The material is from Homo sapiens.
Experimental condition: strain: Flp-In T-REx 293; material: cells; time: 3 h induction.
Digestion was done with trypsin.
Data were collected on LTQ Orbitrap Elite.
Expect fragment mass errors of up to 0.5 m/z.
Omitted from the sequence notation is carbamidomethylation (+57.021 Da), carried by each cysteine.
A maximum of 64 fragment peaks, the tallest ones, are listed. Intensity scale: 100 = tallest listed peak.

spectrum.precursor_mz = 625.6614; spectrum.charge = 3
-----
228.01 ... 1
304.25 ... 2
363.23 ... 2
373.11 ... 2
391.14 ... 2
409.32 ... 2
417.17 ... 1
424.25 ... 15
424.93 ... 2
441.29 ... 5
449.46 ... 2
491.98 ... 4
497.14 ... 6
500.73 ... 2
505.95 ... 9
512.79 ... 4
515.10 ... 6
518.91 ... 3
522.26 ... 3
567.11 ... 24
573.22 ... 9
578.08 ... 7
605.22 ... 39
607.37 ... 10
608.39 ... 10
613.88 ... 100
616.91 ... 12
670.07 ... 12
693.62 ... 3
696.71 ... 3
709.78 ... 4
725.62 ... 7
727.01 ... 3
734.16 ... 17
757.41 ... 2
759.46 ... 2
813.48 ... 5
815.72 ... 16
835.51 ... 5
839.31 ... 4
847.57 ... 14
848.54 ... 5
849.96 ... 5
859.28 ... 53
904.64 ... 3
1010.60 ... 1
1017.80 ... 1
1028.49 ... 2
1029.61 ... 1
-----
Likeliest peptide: GTSYQSPHGIPIDLLDR[Label:13C(6)] (high, 99%)
Elemental formula: C76[13C]6H129N23O27; Monoisotopic mass: 1873.9630 Da; Precursor mass error: -0.3 ppm; Matched intensity: 45%; Bonds covered: 6 of 16; Order not fixed by the main ion series: G1-T2, Y4-Q5, S6-P7, H8-I10, P11-D13, L14-R17
Fragment annotation: [(522.26, "y(4)"), (847.57, "y(7)"), (424.25, "y(7)^2"), (578.08, "y(10)^2"), (670.07, "y(12)^2"), (815.72, "y(14)^2"), (859.28, "y(15)^2"), (573.22, "y(15)^3"), (1028.49, "b(10)"), (849.96, "y(15)-H2O^2"), (567.11, "y(15)-H2O^3"), (607.37, "b(6)-NH3"), (505.95, "b(10)-H2O^2"), (734.16, "y(13)^2 or b(14)^2"), (848.54, "y(7) iso1"), (1029.61, "b(10) iso1")]